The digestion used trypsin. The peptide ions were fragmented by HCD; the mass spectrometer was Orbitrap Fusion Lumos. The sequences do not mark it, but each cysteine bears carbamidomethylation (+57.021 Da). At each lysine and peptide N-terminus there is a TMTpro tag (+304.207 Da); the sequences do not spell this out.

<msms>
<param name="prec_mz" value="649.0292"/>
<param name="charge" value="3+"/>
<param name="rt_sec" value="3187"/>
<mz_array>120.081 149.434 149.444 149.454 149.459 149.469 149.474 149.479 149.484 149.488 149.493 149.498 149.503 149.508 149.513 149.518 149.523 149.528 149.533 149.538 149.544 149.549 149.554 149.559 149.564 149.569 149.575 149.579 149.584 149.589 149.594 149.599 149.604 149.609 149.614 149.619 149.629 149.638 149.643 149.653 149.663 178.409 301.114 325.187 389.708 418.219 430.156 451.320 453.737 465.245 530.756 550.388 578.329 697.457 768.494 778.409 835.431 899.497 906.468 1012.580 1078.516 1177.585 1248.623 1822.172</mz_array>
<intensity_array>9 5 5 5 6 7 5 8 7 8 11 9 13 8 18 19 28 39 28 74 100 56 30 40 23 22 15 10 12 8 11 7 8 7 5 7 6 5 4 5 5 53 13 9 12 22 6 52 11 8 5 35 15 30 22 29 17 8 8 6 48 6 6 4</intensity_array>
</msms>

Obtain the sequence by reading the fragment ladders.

The precursor ion at m/z 649.0292 carries charge 3+, so its neutral mass is 1944.066 Da.

y ladder (C-terminus first), start = water + proton (19.018):
y1 451.320: +432.302 = K(+304.21)
y2 550.388: +99.068 = V
y3 697.457: +147.069 = F
y4 768.494: +71.037 = A
Gap between the last y ion and the whole peptide (MH+): 1176.58 = a gap of unknown composition

b series from the N-terminal end, starting value H+ (1.007):
b1 465.245: +464.238 = C(+57.02) with the terminal +304.21
b2 578.329: +113.084 = L/I
b4 778.409: +200.080 = a gap (could be A + E, in either order)
b5 835.431: +57.022 = G
b6 906.468: +71.037 = A
b8 1078.516: +172.048 = a gap (could be D + G, in either order)
b9 1177.585: +99.069 = V
b10 1248.623: +71.038 = A
Step from the last b ion to MH+ less water: 678.44 = a gap of unknown composition

From these steps alone: CL<200.080>GA<172.048>VAFVK. Each L may be isoleucine.

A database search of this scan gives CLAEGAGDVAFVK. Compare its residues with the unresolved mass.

200.080 = AE (calculated 200.080)
172.048 = GD (calculated 172.048)
Calculated mass 1944.064 Da; observed 1944.066 Da.

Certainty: high, 99%
Annotation: 120.081 -> Imm-F; 301.114 -> GAGD internal; 451.320 -> y1; 465.245 -> b1; 550.388 -> y2; 578.329 -> b2; 697.457 -> y3; 768.494 -> y4; 778.409 -> b4; 835.431 -> b5; 906.468 -> b6; 1078.516 -> b8; 1177.585 -> b9; 1248.623 -> b10